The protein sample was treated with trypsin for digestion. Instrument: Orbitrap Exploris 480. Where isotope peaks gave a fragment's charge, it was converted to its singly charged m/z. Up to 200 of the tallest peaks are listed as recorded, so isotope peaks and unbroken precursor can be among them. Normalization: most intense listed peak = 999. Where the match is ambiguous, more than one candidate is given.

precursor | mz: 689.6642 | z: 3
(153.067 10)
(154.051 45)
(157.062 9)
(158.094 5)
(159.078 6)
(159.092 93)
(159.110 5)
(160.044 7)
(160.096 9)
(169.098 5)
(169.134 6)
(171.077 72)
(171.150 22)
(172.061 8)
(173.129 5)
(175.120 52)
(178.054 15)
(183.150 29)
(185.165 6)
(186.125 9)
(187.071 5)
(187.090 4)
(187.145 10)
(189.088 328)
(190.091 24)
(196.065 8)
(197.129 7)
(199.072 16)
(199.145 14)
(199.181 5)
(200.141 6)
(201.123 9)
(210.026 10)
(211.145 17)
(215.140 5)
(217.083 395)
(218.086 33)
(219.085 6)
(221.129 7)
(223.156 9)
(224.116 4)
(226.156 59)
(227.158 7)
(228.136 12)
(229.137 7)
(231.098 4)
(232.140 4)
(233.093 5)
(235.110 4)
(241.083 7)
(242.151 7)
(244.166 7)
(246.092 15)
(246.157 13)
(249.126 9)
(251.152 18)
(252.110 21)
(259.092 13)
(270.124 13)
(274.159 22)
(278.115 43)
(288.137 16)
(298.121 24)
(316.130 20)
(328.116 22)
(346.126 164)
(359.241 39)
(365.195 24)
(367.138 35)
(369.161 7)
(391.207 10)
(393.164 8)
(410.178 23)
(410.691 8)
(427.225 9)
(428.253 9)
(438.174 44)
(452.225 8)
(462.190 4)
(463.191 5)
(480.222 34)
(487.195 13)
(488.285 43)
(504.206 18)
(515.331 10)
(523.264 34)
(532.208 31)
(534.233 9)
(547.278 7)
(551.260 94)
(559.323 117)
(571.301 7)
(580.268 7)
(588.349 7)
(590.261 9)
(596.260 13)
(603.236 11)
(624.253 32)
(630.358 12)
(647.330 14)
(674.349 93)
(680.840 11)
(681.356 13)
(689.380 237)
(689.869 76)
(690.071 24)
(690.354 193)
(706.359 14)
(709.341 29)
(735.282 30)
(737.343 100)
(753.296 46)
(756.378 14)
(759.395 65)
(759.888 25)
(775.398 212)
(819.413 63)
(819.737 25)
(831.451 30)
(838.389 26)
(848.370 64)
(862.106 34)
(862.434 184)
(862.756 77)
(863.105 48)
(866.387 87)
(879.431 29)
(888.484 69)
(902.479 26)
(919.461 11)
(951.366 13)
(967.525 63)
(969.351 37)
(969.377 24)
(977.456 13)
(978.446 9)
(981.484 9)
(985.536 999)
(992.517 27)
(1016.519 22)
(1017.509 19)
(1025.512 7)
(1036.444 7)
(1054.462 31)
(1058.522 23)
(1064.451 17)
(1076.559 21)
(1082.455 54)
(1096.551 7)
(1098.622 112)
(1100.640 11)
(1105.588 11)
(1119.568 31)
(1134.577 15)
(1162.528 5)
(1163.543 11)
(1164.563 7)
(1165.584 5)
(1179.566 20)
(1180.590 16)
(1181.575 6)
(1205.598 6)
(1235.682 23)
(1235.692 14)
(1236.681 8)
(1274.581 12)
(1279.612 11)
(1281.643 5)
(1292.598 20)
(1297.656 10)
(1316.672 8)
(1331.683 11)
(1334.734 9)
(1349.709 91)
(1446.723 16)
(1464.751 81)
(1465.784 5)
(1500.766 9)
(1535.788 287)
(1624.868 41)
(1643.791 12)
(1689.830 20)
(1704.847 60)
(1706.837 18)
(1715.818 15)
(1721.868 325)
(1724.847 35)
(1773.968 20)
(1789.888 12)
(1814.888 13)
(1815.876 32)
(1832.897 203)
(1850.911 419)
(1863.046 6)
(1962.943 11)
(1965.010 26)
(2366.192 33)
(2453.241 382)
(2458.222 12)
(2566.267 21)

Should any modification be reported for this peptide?
No modification to report.

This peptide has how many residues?
Its length is 18 residues.

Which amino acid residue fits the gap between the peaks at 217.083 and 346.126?
Taking the difference yields 129.043, in agreement with glutamate (E), residue mass 129.043.

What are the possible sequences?
SEEWADNHLPLTDAELAR
Reliability: 99%

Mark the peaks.
158.094  y1-NH3+
159.078  int AD-CO
159.092  immonium W
160.096  immonium W 13C
175.120  y1+
183.150  int LP-CO
187.071  int AD
187.145  int LT-CO
189.088  a2+
190.091  a2+ 13C
197.129  int LT-H2O
199.072  b2-H2O+
211.145  int LP
215.140  int LT
217.083  b2+
218.086  b2+ 13C
223.156  int HL-CO
224.116  int NH-CO
231.098  int EE-CO
241.083  int EE-H2O
246.157  y2+
251.152  int HL
252.110  int NH
259.092  int EE
288.137  int EW-CO
298.121  int EW-H2O
316.130  int EW
328.116  b3-H2O+
346.126  b3+
359.241  y3+
365.195  int NHL
367.138  int DNH
438.174  int ADNH
480.222  int DNHL
487.195  int WADN
488.285  y4+
532.208  b4+
559.323  y5+
590.261  b10++
674.349  y6+
759.395  y14-H2O++
775.398  y7+
888.484  y8+
951.366  b8-H2O+
967.525  y9-H2O+
969.377  b8+
981.484  y17-H2O++
985.536  y9+
1054.462  a9+
1064.451  b9-H2O+
1082.455  b9+
1098.622  y10+
1235.682  y11+
1236.681  y11+ 13C
1274.581  b11-H2O+
1292.598  b11+
1464.751  y13+
1535.788  y14+
1704.847  y15-NH3+
1721.868  y15+
1832.897  y16-H2O+
1850.911  y16+
1962.943  y17-NH3+

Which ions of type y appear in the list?
y1, y2, y3, y4, y5, y6, y7, y8, y9, y10, y11, y13, y14, y15 and y16.